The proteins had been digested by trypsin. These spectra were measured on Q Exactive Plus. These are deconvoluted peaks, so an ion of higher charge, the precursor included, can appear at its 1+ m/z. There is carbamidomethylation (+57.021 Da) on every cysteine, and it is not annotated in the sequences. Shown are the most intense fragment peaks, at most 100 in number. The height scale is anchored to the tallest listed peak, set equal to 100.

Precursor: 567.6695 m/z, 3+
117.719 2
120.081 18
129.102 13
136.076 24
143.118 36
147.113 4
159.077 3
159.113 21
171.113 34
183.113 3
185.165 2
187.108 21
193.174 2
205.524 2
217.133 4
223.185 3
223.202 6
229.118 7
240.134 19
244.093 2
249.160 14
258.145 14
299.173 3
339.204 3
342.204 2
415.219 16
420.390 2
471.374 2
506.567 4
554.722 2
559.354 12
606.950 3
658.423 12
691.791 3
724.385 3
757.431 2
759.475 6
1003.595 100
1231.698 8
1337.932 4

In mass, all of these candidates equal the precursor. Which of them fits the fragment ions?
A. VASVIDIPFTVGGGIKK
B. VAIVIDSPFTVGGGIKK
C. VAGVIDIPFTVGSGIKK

Option A.

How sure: 99%
Matched peaks: 120.081 = Imm-F, 129.102 = y1-H2O, 143.118 = a2, 147.113 = y1, 159.077 = internal AS, 159.113 = internal SV-CO, 171.113 = b2, 187.108 = internal SV, 229.118 = internal ID, 240.134 = b3-H2O, 258.145 = b3, 339.204 = b4-H2O, 342.204 = internal IDI, 415.219 = internal SVID, 559.354 = y6, 658.423 = y7, 757.431 = y15-NH3++, 759.475 = y8, 1003.595 = y10, 1231.698 = y12